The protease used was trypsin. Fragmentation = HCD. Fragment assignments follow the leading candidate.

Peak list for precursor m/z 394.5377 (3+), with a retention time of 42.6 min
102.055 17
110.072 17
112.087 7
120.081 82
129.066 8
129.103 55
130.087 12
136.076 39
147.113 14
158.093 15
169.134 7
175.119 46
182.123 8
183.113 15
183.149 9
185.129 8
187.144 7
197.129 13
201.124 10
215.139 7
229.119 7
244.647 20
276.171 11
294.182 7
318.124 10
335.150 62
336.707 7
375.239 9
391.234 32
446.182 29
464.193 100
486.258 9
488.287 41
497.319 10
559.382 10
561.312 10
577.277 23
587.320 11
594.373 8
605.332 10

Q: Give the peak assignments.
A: {"y1": 175.119, "y2": 335.150, "y3": 464.193, "y4": 577.277, "b2": 276.171, "b3": 375.239, "b5": 605.332, "y1-NH3": 158.093, "y2-NH3": 318.124, "y3-H2O": 446.182, "b5-H2O": 587.320, "internal TL-CO": 187.144, "internal TL-H2O": 197.129, "internal VE-CO": 201.124, "internal TL": 215.139, "internal VE": 229.119, "imm E": 102.055, "imm R-NH3": 112.087, "imm F": 120.081}

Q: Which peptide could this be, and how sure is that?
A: FKVETLEC(+57.02)R (confident, 98%)

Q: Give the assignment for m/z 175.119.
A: Assignment for m/z 175.119: y1, i.e. the last residue (R), charge 1+.